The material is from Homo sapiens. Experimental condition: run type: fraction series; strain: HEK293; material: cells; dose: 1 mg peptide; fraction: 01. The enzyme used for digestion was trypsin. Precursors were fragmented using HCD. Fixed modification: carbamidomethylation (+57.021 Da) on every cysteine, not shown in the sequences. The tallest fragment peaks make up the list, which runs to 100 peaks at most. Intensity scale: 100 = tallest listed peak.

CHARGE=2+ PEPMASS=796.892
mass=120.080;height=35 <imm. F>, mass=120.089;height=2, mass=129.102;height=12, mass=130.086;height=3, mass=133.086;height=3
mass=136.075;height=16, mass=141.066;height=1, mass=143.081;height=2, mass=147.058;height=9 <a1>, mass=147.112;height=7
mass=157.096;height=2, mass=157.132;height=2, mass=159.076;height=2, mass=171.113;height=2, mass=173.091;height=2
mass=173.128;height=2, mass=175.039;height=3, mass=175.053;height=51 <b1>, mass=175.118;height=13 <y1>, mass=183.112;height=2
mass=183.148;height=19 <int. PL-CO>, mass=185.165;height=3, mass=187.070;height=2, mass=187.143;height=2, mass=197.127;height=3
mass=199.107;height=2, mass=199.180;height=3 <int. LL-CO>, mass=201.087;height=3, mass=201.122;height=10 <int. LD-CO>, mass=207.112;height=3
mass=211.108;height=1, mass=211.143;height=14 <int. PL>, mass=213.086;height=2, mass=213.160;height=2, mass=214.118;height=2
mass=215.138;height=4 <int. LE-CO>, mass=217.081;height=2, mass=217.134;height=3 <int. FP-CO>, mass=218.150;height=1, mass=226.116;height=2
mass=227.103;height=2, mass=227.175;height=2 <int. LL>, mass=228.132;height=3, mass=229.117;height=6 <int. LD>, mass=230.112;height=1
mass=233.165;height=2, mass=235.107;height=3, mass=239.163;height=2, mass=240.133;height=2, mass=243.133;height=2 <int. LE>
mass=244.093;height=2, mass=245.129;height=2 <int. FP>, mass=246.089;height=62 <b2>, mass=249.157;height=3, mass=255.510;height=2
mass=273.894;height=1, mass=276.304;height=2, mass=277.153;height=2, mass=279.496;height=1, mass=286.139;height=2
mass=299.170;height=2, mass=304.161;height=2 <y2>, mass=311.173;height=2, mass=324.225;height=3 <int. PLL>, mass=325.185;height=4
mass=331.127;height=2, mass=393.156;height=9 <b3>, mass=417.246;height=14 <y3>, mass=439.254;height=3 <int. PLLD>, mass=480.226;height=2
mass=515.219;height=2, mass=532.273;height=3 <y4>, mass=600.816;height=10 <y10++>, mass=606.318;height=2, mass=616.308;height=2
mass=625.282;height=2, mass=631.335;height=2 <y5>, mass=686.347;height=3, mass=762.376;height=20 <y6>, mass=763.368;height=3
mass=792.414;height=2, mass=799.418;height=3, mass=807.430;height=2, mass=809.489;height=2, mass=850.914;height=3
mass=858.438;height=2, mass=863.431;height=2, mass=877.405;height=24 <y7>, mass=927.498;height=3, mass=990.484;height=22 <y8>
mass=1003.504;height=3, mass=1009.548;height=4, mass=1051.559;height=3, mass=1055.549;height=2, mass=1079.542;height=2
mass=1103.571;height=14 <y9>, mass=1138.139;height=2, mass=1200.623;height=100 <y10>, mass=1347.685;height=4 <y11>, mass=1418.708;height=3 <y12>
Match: (carb)-MAFPLLDMVDLER
How sure: confident
PTMs: carbamylation on the N-terminus
Bond coverage: 12 of 12
Protein: Haloacid dehalogenase-like hydrolase domain-containing 5 (HDHD5, Q9BXW7)
Measured neutral mass: 1591.769 Da
Stretches of unproven order: none